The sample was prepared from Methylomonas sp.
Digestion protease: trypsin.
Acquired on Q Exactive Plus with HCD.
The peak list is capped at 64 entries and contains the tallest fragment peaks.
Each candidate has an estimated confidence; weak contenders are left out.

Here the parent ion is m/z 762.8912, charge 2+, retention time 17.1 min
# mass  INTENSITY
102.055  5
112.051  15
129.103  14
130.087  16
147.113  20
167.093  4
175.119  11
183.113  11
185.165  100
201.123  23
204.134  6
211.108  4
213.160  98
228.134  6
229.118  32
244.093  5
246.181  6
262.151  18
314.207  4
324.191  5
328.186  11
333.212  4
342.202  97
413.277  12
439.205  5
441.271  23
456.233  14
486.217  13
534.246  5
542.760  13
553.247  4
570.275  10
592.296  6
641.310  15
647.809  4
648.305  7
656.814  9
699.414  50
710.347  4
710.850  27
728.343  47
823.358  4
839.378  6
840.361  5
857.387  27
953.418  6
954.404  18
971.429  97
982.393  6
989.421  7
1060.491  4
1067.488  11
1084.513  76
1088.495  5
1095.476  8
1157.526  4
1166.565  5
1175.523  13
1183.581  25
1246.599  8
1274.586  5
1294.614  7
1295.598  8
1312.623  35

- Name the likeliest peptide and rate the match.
  - LVEVINESANH(cam)SR (0.90)

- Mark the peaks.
  175.119 = y(1), 262.151 = y(2), 456.233 = y(3), 570.275 = y(4), 641.310 = y(5), 728.343 = y(6), 857.387 = y(7), 971.429 = y(8), 486.217 = y(8)++, 1084.513 = y(9), 542.760 = y(9)++, 1183.581 = y(10), 592.296 = y(10)++, 1312.623 = y(11), 656.814 = y(11)++, 213.160 = b(2), 342.202 = b(3), 441.271 = b(4), 439.205 = y(3)-NH3, 553.247 = y(4)-NH3, 839.378 = y(7)-H2O, 840.361 = y(7)-NH3, 953.418 = y(8)-H2O, 954.404 = y(8)-NH3, 1067.488 = y(9)-NH3, 534.246 = y(9)-NH3++, 1166.565 = y(10)-NH3, 1294.614 = y(11)-H2O, 1295.598 = y(11)-NH3, 647.809 = y(11)-H2O++, 648.305 = y(11)-NH3++, 324.191 = b(3)-H2O, 1246.599 = b(11)-NH3, 185.165 = a(2), 314.207 = a(3), 413.277 = a(4), 201.123 = int VE-CO, 211.108 = int VE-H2O, 228.134 = int IN, 229.118 = int VE, 244.093 = int NE, 328.186 = int VEV, 102.055 = Imm-E

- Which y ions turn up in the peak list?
  y1, y2, y3, y4, y5, y6, y7, y8, y9, y10 and y11.

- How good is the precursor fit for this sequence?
  Computed m/z 762.8919, giving -0.9 ppm error.